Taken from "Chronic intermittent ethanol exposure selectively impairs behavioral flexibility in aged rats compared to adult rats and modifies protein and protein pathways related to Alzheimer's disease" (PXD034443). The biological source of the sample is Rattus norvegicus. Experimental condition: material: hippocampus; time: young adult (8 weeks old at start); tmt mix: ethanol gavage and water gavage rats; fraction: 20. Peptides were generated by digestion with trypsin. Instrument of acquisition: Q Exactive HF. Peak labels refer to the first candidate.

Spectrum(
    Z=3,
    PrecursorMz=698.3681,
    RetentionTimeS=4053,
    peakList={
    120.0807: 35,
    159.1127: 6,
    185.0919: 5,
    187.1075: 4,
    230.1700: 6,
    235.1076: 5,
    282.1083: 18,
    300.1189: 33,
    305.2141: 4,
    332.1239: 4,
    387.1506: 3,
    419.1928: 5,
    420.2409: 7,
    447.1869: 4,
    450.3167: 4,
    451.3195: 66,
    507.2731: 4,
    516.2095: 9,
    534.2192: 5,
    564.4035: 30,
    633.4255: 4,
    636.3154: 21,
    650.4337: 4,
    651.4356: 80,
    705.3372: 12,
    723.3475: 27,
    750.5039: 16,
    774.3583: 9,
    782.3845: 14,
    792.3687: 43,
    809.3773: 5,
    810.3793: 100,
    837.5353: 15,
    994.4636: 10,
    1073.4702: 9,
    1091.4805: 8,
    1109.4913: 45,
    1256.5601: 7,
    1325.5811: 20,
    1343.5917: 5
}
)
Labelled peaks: 451.3195 y1, 564.4035 y2, 651.4356 y3, 750.5039 y4, 837.5353 y5, 420.2409 b1, 507.2731 b2, 636.3154 b3, 723.3475 b4, 810.3793 b5, 994.4636 b7, 1109.4913 b8, 1256.5601 b9, 1343.5917 b10, 633.4255 y3-18, 705.3372 b4-18, 792.3687 b5-18, 1091.4805 b8-18, 1325.5811 b10-18, 782.3845 a5, 159.1127 internal SV-28, 185.0919 internal SP, 187.1075 internal SV, 235.1076 internal FS, 282.1083 internal PSD-18, 300.1189 internal PSD, 387.1506 internal SPSD, 447.1869 internal PSDF, 534.2192 internal PSDFS, 120.0807 imm(F), 305.2141 whole tag
Potential peptides:
1) (tmtpro)-DSESSPSDFSVSLK(tmtpro) (confidence 99%)
PTMs: a TMTpro tag on the N-terminus and a TMTpro tag on K14 | Chemical formula: C78[13C]14H147N17[15N]4O33 | Backbone bonds with an ion: 12 of 13 | Protein match: Cytoplasmic protein (Nck2, A6INR5) | Protein positions: 312-325 | Residues whose order the peaks leave open: P6-S7